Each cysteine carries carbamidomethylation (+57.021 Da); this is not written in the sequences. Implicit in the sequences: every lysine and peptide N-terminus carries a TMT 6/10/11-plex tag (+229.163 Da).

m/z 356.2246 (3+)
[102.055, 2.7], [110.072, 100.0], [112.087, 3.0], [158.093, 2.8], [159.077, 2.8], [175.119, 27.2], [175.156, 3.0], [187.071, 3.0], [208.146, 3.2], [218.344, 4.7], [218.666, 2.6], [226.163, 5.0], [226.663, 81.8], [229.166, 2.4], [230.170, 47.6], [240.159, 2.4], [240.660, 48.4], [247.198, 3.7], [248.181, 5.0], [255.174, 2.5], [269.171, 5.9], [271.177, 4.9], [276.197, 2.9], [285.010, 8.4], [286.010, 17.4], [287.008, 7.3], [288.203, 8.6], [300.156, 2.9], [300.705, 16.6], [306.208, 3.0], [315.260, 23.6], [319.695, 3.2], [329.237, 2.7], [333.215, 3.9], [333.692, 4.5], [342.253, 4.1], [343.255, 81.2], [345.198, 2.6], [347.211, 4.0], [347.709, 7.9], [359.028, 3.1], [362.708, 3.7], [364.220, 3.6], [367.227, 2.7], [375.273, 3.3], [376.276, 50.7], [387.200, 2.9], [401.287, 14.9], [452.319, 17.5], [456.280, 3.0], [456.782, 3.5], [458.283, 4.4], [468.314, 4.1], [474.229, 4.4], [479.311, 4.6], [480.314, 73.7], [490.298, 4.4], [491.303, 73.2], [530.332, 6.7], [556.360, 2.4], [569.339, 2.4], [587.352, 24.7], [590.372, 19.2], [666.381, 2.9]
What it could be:
1. LHGEIIR (95%)
2. LHGELLR (5%)
The I/L forms fit the peaks equally well.
Modified residues: only the fixed ones | Formula: C45[13C]4H84N13[15N]O12 | Calculated monoisotopic mass: 1065.6498 Da | Mass error: +2.1 ppm | Explained intensity: 57% | Bonds covered: 6 of 6 | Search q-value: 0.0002 | Neutral mass: 1065.652 Da
Assignments (top candidate):
[102.055, 2.7] "imm(E)", [110.072, 100.0] "imm(H)", [112.087, 3.0] "imm(R-NH3)", [158.093, 2.8] "y1-NH3+", [159.077, 2.8] "int. GE-CO", [175.119, 27.2] "y1+", [175.156, 3.0] "unassigned", [187.071, 3.0] "int. GE", [208.146, 3.2] "unassigned", [218.344, 4.7] "unassigned", [218.666, 2.6] "unassigned", [226.163, 5.0] "unassigned", [226.663, 81.8] "unassigned", [229.166, 2.4] "unassigned", [230.170, 47.6] "tag ion", [240.159, 2.4] "unassigned", [240.660, 48.4] "b2++", [247.198, 3.7] "unassigned", [248.181, 5.0] "unassigned", [255.174, 2.5] "unassigned", [269.171, 5.9] "b3++", [271.177, 4.9] "y2-NH3+", [276.197, 2.9] "unassigned", [285.010, 8.4] "unassigned", [286.010, 17.4] "unassigned", [287.008, 7.3] "unassigned", [288.203, 8.6] "y2+", [300.156, 2.9] "int. GEI", [300.705, 16.6] "unassigned", [306.208, 3.0] "unassigned", [315.260, 23.6] "a1+", [319.695, 3.2] "unassigned", [329.237, 2.7] "unassigned", [333.215, 3.9] "unassigned", [333.692, 4.5] "b4++", [342.253, 4.1] "unassigned", [343.255, 81.2] "b1+", [345.198, 2.6] "unassigned", [347.211, 4.0] "unassigned", [347.709, 7.9] "unassigned", [359.028, 3.1] "unassigned", [362.708, 3.7] "y6++", [364.220, 3.6] "unassigned", [367.227, 2.7] "unassigned", [375.273, 3.3] "unassigned", [376.276, 50.7] "unassigned", [387.200, 2.9] "unassigned", [401.287, 14.9] "y3+", [452.319, 17.5] "a2+", [456.280, 3.0] "unassigned", [456.782, 3.5] "unassigned", [458.283, 4.4] "unassigned", [468.314, 4.1] "unassigned", [474.229, 4.4] "unassigned", [479.311, 4.6] "unassigned", [480.314, 73.7] "b2+", [490.298, 4.4] "unassigned", [491.303, 73.2] "unassigned", [530.332, 6.7] "y4+", [556.360, 2.4] "unassigned", [569.339, 2.4] "y5-H2O+", [587.352, 24.7] "y5+", [590.372, 19.2] "unassigned", [666.381, 2.9] "b4+"

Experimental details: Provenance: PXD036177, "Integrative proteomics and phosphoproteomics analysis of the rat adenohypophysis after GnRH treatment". The sample analysed here came from Rattus norvegicus. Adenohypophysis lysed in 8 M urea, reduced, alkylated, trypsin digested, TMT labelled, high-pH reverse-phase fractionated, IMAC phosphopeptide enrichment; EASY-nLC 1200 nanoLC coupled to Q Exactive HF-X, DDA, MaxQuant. Conditions of this sample: material: adenohypophysis; multiplexed conditions: negative control and GnRH (gonadorelin) treated. Digested with trypsin. Note that fragmentation was by HCD.